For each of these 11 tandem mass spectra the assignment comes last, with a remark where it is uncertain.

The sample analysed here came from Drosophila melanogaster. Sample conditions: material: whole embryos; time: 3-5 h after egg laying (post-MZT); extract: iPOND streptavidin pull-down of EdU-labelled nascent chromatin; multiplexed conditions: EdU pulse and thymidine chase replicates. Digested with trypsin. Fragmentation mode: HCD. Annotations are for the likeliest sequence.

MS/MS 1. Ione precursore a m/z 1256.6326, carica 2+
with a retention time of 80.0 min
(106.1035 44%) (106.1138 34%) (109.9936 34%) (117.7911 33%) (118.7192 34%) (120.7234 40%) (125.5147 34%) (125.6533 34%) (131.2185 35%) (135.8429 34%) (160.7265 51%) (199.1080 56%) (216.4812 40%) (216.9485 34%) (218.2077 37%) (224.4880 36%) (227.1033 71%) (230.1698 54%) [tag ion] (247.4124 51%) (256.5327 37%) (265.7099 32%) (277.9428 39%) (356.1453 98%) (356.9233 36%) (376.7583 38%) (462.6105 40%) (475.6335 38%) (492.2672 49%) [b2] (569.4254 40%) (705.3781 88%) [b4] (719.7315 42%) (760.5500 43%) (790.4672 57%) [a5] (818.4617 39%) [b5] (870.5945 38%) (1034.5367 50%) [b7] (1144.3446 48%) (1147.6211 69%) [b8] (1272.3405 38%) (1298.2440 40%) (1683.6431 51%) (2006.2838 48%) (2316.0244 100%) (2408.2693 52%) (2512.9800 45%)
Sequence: (tmt)-FDVNISELPEEIDLSTYIEG (strong)
Species: Drosophila melanogaster
Observed mass: 2511.251 Da

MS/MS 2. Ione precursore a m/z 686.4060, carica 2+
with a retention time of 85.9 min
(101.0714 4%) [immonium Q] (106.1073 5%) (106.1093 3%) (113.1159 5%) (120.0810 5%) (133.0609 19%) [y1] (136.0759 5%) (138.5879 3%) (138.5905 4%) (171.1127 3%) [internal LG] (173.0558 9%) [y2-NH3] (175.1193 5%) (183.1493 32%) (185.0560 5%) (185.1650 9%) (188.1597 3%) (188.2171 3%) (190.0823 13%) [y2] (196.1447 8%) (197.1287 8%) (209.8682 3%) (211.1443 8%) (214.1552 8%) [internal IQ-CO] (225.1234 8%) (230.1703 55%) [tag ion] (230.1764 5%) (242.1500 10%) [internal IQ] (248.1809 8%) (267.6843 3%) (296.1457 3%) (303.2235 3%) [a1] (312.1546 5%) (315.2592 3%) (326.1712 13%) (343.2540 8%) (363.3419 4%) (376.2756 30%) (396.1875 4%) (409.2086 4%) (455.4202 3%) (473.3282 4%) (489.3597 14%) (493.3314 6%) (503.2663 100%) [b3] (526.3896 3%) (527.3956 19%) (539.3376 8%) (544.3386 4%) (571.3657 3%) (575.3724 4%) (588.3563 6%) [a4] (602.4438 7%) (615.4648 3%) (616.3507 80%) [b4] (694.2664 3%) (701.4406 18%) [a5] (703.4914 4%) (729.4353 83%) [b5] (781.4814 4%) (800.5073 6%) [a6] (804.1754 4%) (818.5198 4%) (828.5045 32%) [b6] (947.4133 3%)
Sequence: (tmt)-TGDLIVIQLGN (very strong)
Observed mass: 1370.797 Da

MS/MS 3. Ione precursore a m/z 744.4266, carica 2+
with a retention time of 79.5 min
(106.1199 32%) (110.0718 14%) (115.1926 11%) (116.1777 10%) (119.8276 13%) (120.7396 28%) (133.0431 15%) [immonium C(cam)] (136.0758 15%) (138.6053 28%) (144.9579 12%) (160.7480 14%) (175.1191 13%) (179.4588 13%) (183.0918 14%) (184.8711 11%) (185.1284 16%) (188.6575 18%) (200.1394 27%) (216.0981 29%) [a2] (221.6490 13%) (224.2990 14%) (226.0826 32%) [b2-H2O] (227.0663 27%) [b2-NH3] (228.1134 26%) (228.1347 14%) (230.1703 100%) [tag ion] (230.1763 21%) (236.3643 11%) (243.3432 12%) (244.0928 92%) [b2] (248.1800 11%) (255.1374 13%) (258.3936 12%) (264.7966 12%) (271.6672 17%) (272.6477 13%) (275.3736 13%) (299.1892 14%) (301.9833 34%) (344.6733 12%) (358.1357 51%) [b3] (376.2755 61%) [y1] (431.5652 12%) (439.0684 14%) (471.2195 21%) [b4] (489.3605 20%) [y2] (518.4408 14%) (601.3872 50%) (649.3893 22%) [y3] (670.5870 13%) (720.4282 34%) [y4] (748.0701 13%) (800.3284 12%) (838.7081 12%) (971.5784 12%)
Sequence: NENIIALAC(cam)IK(tmt) (very strong)
Observed mass: 1486.839 Da

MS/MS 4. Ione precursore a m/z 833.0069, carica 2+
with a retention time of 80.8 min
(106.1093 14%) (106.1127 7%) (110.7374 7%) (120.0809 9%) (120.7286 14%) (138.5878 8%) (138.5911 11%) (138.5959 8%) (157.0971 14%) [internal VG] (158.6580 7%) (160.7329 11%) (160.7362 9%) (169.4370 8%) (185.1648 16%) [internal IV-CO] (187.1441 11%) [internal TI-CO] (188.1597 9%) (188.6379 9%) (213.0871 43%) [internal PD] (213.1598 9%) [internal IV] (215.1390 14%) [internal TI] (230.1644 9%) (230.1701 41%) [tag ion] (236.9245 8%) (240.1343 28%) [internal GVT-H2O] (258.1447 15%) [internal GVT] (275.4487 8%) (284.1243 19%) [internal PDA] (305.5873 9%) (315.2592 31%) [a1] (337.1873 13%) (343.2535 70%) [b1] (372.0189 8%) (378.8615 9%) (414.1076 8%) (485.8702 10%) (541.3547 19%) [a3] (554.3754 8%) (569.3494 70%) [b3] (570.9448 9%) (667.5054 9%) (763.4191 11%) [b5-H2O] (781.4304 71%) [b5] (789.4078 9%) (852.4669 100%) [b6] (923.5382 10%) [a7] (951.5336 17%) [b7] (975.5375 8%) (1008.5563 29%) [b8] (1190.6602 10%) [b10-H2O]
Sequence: (tmt)-IPEPDAVGVTIVLL (moderate)
Observed mass: 1663.999 Da

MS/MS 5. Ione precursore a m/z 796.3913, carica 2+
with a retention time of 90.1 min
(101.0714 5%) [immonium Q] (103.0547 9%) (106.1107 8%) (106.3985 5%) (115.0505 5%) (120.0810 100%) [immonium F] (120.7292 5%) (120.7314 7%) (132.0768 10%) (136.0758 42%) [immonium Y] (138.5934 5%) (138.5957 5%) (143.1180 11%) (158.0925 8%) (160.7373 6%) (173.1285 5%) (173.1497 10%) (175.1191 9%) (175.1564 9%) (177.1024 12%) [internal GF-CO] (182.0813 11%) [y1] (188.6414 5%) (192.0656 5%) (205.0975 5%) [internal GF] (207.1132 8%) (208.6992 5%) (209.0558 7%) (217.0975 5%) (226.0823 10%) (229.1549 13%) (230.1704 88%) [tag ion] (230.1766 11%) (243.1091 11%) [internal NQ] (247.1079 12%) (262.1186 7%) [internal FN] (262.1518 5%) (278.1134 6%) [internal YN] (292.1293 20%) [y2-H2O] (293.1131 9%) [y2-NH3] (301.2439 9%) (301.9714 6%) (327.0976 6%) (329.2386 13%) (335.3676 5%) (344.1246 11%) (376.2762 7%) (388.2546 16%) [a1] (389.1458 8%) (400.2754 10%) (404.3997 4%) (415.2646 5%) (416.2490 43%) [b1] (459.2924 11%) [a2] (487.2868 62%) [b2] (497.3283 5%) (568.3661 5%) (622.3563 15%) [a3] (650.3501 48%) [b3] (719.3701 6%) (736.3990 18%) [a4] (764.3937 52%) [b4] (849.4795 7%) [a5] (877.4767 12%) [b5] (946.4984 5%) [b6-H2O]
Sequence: (tmt)-WAYNLSGFNQY (very strong)
Species: Drosophila melanogaster
Observed mass: 1590.768 Da

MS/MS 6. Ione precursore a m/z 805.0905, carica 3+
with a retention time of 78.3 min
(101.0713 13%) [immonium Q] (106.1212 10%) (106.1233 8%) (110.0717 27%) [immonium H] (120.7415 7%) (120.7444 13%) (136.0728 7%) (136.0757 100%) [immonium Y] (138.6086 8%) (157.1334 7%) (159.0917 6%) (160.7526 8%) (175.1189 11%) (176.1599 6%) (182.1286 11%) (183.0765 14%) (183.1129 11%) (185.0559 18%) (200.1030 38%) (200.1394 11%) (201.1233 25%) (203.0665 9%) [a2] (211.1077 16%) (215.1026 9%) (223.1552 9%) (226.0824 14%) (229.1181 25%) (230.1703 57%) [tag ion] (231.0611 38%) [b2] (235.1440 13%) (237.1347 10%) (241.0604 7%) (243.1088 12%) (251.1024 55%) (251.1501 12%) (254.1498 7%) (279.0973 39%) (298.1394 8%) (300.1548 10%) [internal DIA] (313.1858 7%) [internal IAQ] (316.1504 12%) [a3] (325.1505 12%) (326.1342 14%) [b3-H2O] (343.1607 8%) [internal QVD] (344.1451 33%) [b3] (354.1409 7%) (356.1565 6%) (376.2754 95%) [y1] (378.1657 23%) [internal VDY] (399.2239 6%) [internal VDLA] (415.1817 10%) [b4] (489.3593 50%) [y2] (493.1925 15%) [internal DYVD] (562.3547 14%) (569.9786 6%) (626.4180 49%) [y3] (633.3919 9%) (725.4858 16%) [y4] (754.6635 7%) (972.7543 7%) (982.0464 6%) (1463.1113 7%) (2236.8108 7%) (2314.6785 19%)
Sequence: DDIAQVDYVDLAQNQVHLK(tmt) (strong)
Species: Drosophila melanogaster
Observed mass: 2412.250 Da

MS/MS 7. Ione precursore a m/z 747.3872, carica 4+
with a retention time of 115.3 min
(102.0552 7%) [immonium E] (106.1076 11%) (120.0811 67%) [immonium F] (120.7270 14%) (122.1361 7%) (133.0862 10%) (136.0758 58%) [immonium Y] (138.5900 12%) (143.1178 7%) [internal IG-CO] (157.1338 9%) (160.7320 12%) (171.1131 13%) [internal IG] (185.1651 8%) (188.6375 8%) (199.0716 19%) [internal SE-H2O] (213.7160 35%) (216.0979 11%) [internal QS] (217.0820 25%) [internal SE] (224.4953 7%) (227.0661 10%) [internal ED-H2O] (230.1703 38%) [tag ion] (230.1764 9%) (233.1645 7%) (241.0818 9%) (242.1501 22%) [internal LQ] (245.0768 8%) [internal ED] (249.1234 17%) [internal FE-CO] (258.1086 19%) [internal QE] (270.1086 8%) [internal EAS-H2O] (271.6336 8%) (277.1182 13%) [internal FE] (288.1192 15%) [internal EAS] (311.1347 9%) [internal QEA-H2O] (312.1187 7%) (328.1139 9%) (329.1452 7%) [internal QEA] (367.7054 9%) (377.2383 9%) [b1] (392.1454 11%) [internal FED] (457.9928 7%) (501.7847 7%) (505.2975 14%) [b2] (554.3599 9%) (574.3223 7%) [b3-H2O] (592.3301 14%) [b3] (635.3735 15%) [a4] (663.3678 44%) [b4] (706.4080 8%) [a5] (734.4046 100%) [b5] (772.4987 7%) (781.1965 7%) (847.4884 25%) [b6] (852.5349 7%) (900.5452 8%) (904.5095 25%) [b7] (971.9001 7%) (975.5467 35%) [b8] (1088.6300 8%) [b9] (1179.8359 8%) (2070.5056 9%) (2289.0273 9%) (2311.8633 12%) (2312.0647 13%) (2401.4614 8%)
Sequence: (tmt)-FQSAAIGALQEASEAYLVGLFEDTNL (strong)
Species: Drosophila melanogaster
Observed mass: 2985.520 Da

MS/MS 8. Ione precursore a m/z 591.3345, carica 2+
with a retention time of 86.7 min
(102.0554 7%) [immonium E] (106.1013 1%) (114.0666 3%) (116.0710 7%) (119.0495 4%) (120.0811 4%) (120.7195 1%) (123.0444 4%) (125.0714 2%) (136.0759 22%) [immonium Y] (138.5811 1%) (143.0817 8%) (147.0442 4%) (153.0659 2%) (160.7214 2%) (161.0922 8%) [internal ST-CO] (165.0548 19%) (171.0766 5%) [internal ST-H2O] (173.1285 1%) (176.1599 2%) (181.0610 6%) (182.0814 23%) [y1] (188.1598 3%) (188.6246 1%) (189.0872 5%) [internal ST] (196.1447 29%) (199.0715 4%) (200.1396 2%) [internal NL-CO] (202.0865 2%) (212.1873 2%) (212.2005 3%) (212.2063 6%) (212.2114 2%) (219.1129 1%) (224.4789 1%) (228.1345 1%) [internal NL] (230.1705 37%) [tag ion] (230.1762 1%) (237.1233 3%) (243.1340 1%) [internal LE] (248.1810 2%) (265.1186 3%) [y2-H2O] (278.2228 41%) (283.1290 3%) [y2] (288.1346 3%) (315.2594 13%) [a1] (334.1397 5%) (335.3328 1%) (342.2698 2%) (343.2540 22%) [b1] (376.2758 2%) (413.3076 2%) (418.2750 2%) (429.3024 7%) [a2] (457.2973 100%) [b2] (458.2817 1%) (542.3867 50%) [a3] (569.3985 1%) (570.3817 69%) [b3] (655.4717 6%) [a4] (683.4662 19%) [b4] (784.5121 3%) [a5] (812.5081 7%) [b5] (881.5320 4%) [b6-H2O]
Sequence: (tmt)-INLLESTY (very strong)
Observed mass: 1180.654 Da

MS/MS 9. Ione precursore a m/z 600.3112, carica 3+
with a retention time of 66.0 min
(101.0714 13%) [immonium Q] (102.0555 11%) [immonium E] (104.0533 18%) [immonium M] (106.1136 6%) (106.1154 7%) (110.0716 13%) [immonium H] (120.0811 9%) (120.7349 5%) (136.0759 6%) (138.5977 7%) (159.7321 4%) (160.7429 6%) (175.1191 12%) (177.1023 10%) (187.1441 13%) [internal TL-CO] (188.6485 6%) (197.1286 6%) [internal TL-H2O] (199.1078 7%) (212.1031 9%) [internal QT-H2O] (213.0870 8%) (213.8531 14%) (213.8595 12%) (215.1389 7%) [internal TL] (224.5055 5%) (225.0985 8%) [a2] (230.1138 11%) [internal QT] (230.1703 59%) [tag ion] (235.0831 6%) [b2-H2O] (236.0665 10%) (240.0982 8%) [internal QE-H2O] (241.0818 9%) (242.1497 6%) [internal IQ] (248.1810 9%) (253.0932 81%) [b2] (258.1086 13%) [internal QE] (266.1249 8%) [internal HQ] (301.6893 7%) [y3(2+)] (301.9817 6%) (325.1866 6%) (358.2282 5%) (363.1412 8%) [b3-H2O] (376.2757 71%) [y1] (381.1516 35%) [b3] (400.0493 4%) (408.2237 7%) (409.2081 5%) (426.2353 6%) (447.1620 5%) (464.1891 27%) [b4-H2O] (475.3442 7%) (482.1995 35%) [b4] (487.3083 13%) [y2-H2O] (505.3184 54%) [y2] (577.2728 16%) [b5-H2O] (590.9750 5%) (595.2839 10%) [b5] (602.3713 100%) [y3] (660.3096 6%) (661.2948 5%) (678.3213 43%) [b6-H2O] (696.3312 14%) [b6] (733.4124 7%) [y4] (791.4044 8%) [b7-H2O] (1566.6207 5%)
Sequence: DHQTLTIQEMPEK(tmt) (very strong)
Species: Drosophila melanogaster
Observed mass: 1797.912 Da

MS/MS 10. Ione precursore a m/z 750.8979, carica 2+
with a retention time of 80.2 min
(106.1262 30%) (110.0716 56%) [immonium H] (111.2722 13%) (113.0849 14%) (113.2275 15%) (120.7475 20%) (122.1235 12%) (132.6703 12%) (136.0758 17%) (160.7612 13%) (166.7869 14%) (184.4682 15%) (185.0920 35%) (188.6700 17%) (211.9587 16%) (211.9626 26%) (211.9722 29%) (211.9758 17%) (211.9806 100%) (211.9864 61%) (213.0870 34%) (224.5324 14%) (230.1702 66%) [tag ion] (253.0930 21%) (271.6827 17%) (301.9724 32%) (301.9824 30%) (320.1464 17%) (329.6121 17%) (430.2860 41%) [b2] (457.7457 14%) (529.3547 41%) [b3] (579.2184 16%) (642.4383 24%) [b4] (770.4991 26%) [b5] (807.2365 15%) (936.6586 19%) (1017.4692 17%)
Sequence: (tmt)-LSVLQHDPDTF (weak)
Observed mass: 1499.781 Da

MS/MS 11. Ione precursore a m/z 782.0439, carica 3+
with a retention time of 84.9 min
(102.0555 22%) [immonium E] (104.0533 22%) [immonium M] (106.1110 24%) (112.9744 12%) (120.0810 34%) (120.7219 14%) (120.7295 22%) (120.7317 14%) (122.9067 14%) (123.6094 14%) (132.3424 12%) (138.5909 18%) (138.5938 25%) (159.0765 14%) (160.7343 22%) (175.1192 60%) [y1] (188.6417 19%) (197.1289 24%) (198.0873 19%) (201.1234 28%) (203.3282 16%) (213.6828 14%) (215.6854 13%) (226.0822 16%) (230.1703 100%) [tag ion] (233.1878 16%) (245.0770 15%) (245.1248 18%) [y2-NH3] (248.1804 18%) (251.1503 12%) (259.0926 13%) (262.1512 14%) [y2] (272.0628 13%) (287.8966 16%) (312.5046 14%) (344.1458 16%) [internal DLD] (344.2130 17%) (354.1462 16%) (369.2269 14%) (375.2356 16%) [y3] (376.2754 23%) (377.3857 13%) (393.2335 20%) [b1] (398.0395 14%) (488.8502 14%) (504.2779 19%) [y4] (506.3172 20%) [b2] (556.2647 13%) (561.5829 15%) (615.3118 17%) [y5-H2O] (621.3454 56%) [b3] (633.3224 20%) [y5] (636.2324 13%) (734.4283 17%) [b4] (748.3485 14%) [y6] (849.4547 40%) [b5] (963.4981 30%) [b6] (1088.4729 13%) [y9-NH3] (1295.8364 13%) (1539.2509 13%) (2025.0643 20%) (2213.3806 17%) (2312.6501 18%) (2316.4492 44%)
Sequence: (tmt)-YIDLDNM(ox)QDLEDEEISR picked at isotope +1 (strong)
Observed mass: 2343.110 Da (M+1 peak)